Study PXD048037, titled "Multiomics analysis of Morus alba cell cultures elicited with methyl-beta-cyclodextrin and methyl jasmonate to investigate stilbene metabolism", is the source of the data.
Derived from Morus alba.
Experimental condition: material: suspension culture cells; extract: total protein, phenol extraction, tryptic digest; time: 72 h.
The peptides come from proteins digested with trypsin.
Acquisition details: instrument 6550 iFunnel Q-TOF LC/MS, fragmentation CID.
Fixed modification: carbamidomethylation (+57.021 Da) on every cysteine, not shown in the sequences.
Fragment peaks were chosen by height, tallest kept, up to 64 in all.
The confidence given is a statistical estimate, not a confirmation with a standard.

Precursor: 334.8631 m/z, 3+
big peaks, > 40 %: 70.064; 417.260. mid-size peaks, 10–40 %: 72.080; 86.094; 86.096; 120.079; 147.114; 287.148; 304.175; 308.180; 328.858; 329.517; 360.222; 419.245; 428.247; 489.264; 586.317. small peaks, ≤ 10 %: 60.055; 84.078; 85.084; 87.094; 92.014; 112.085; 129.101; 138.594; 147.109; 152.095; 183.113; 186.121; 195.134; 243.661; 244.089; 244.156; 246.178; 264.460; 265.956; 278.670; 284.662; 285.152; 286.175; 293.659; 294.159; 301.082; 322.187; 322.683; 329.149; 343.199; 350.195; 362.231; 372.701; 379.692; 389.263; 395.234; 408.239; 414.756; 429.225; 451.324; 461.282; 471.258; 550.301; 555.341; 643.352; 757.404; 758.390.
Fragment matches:
mz,ion
70.064,imm P
417.260,b(3)
328.858,parent-H2O(3+)
304.175,b(2)
360.222,y(3)
120.079,imm F
72.080,imm V
86.096,imm L/I
586.317,y(5)
489.264,y(4)
428.247,y(7)(2+)
287.148,b(2)-NH3
419.245,y(7)-H2O(2+)
147.114,y(1)
471.258,y(4)-H2O
284.662,y(5)-H2O(2+)
322.187,b(5)(2+)
293.659,y(5)(2+)
129.101,y(1)-H2O
389.263,a(3)
246.178,y(2)
244.089,internal-EN
285.152,y(5)-NH3(2+)
643.352,b(5)
757.404,b(6)
343.199,y(3)-NH3
Best hit: FRLPENVK - near certain
Modified residues: none; Chemical formula: C46H75N13O12; Bond coverage: 7 of 7; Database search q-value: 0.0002; Neutral mass: 1001.567 Da; Residues whose order the peaks leave open: none